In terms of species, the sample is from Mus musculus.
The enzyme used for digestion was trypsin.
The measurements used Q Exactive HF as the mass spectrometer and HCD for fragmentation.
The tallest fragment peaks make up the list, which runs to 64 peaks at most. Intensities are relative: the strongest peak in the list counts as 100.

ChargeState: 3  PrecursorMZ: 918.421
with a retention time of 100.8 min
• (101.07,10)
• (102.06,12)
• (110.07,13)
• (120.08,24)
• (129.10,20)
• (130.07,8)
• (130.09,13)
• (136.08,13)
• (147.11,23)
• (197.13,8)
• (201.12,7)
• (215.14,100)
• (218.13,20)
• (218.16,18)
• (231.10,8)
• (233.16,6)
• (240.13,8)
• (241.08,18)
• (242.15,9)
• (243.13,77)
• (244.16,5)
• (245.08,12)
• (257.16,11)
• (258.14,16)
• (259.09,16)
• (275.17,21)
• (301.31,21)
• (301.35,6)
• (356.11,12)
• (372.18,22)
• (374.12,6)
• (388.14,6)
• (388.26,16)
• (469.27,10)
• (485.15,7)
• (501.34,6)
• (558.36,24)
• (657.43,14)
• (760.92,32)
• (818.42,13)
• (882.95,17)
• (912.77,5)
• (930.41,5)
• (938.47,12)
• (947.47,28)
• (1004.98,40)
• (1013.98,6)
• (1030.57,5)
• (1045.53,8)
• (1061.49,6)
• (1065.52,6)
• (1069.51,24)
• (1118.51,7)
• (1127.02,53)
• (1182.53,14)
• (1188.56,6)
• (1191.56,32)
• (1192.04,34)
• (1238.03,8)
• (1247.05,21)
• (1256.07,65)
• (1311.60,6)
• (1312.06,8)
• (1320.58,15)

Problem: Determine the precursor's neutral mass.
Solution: Neutral mass: 2752.241 Da; formula: (m/z − 1.00728) × 3.

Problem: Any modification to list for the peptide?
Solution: No, none.

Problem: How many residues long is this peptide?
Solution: 24 residues in total.

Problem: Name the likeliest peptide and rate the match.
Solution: LEEEDEDEEDGERGCTFLVGLIQK
Probability correct: 0.99
Competing matches: none close

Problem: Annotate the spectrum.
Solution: Imm-Q at 101.07, Imm-E at 102.06, Imm-F at 120.08, y1-H2O at 129.10, y1-NH3 at 130.09, y1 at 147.11, a2 at 215.14, int EE-CO at 231.10, int EE-H2O at 241.08, int IQ at 242.15, b2 at 243.13, int ED at 245.08, y2-H2O at 257.16, y2-NH3 at 258.14, int EE at 259.09, y2 at 275.17, int EED-H2O at 356.11, b3 at 372.18, int EED at 374.12, int EEE at 388.14, y3 at 388.26, y4 at 501.34, y5 at 558.36, y6 at 657.43, y14++ at 760.92, y15++ at 818.42, y16++ at 882.95, y17-H2O++ at 938.47, y17++ at 947.47, y18++ at 1004.98, y19++ at 1069.51, y20-NH3++ at 1118.51, y20++ at 1127.02, y21-H2O++ at 1182.53, y22-H2O++ at 1247.05, y22++ at 1256.07, y23-NH3++ at 1312.06, y23++ at 1320.58

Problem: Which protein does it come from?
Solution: Calpain-2 catalytic subunit (Capn2, O08529), residues 391 to 414; number of other genes with the same peptide: 1.